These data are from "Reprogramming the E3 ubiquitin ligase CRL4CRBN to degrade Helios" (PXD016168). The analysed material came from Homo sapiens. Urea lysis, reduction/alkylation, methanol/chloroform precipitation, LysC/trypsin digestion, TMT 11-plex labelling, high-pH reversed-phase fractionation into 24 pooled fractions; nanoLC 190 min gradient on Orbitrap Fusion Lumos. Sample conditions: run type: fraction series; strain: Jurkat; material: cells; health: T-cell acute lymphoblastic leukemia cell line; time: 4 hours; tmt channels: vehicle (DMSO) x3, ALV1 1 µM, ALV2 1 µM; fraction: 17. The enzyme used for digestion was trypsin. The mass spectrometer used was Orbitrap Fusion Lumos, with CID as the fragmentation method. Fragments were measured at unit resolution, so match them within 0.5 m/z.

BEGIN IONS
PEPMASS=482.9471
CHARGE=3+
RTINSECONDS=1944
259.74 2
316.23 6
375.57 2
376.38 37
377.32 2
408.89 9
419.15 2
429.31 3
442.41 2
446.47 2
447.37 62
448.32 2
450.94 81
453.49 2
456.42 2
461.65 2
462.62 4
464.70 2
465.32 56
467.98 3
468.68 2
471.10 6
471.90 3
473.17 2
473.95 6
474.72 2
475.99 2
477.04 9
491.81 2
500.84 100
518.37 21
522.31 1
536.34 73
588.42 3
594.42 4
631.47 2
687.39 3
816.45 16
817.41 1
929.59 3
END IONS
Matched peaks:
m/z 316.23: y4(2+)
m/z 376.38: y1
m/z 377.32: y1 isotope
m/z 408.89: b8(2+)
m/z 429.31: y2-H2O
m/z 447.37: y2
m/z 448.32: y2 isotope
m/z 456.42: b9-H2O(2+)
m/z 465.32: b9(2+)
m/z 477.04: prec-H2O(3+)
m/z 491.81: b10-H2O(2+)
m/z 500.84: b10(2+)
m/z 518.37: y3
m/z 536.34: b11(2+)
m/z 588.42: b6
m/z 631.47: y4
m/z 687.39: b7
m/z 816.45: b8
m/z 817.41: b8 isotope
m/z 929.59: b9
Best hit: HPQPGAVELAAK(+229.16)
Confidence: confident, 98%
Formula: C62[13C]4H108N17[15N]O18
Monoisotopic mass: 1445.8194 Da
Cleavages seen: 6 of 11
Protein: Multifunctional protein CAD (CAD, P27708)